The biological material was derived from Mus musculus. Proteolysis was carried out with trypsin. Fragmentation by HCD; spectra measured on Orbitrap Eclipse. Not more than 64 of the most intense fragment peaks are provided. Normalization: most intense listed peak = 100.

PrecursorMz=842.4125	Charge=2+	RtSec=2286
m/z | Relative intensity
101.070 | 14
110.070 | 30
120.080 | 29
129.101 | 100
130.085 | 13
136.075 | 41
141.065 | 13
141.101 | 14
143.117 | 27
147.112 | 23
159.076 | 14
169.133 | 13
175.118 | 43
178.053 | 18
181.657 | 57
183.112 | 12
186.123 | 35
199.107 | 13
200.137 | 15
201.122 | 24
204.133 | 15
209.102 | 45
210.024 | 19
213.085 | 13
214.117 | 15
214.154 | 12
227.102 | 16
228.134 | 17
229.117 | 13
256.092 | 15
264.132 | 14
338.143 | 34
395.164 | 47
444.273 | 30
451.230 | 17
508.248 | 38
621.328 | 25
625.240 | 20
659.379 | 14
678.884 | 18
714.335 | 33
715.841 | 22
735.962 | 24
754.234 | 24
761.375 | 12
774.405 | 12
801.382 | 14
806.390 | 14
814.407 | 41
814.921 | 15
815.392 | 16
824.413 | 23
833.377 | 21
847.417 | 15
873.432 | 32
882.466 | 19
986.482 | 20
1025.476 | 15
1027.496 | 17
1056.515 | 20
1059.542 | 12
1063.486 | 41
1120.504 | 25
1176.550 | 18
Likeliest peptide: AHE[+57.0215]ILPELVC[+57.0215]C[+57.0215]SAK (confidence 35%) or anything else (confidence 65%)
Neutral mass: 1682.810 Da
Marked peaks: 110.070: imm. H; 129.101: y1-H2O; 130.085: y1-NH3; 147.112: y1; 200.137: y2-H2O; 201.122: y2-NH3; 209.102: b2; 395.164: b3; 508.248: b4; 621.328: b5; 625.240: y5; 847.417: b7; 1063.486: y9